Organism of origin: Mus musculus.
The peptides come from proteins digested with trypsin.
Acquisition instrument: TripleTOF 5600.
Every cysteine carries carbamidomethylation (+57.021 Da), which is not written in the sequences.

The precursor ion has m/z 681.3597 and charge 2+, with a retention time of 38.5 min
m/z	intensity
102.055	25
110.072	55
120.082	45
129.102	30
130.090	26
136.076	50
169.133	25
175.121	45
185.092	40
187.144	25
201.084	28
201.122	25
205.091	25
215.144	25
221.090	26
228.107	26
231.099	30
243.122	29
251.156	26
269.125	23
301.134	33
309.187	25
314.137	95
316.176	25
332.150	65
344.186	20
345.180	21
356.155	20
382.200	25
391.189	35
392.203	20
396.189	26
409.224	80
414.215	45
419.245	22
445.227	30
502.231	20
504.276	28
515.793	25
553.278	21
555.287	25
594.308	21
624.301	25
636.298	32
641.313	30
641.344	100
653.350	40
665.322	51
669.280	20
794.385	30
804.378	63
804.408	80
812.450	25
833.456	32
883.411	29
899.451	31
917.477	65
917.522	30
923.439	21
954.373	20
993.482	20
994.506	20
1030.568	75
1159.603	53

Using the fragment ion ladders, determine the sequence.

The precursor has m/z 681.3597 and charge 2+, which gives a neutral mass of 1360.705 Da.

y series (read from the C-terminus; start 19.018, water plus a proton):
y1 175.121: +156.103 = R
y3 391.189: +216.068 = tentatively D + T, or E + S, order unknown
y4 504.276: +113.087 = L/I
y5 641.344: +137.068 = H
y6 804.408: +163.064 = Y
y7 917.477: +113.069 = L/I
y8 1030.568: +113.091 = L/I
y9 1159.603: +129.035 = E
From the last y ion up to MH+: 202.11 = possibly T + T

b series read N-terminus first; origin at a proton (1.007):
b ion 332.150: +331.143 = an open gap
b ion 445.227: +113.077 = L/I

What the steps support is [gap 202.11]ELLYHL[gap 216.068]R; they leave the rest open. Read L as L or I.

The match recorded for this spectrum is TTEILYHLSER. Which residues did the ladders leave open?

202.11 = TT (calculated 202.095)
216.068 = SE (calculated 216.075)
Total: 1360.699 Da calculated, 1360.705 Da from the precursor.

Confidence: 99%
Identified fragments: 175.12 [y_1] | 391.19 [y_3] | 504.28 [y_4] | 641.34 [y_5] | 804.41 [y_6] | 917.48 [y_7] | 1030.57 [y_8] | 515.79 [y_8^2+] | 1159.60 [y_9] | 332.15 [b_3] | 445.23 [b_4] | 594.31 [b_10^2+] | 624.30 [y_5-17] | 185.09 [b_2-18] | 314.14 [b_3-18] | 344.19 [internal-TEI] | 414.22 [internal-LYH] | 102.06 [imm. E] | 110.07 [imm. H] | 136.08 [imm. Y]